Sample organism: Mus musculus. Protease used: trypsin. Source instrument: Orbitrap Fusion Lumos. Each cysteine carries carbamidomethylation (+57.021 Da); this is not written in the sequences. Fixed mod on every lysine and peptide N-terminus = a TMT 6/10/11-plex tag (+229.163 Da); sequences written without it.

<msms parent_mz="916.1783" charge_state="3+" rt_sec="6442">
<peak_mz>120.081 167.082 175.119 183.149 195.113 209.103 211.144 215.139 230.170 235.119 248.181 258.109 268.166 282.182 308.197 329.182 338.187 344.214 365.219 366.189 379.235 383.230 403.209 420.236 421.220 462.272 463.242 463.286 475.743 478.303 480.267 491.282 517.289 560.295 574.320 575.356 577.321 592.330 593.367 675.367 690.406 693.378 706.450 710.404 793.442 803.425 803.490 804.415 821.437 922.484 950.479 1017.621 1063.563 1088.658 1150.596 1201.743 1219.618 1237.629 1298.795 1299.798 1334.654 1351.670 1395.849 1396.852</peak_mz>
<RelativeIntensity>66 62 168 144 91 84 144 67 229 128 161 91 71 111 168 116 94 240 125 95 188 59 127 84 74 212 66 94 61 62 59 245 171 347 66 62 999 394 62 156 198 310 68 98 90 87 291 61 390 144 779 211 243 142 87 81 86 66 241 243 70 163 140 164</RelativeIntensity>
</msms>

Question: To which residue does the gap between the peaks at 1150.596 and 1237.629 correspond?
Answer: The two peaks differ by 87.033; this matches serine (S), residue mass 87.032.

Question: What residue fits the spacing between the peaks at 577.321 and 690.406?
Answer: Gap: 113.085 | Match: leucine or isoleucine (L/I) | Residue mass: 113.084

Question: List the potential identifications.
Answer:
1. NFTTQELSSNPPLATILIPPHAR | 99%

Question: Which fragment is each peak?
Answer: 175.119: y1; 480.267: y4; 577.321: y5; 690.406: y6; 803.490: y7; 1017.621: y9; 1088.658: y10; 1201.743: y11; 1298.795: y12; 1395.849: y13; 344.214: b1; 491.282: b2; 592.330: b3; 693.378: b4; 821.437: b5; 950.479: b6; 1063.563: b7; 1150.596: b8; 1237.629: b9; 1351.670: b10; 366.189: y3-NH3; 463.242: y4-NH3; 560.295: y5-NH3; 574.320: b3-H2O; 675.367: b4-H2O; 803.425: b5-H2O; 804.415: b5-NH3; 1219.618: b9-H2O; 1334.654: b10-NH3; 463.286: a2; 793.442: a5; 922.484: a6; 183.149: int(PL-CO); 195.113: int(PP); 209.103: int(HA); 211.144: int(PL); 215.139: int(TI); 235.119: int(PH); 258.109: int(QE); 282.182: int(PLA); 308.197: int(PPL); 379.235: int(PPLA); 383.230: int(PLAT); 403.209: int(PPHA); 593.367: int(PPLATI); 120.081: imm F; 230.170: cleaved tag; 1299.798: y12 iso1; 1396.852: y13 iso1

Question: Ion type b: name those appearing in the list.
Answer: b1, b2, b3, b4, b5, b6, b7, b8, b9 and b10.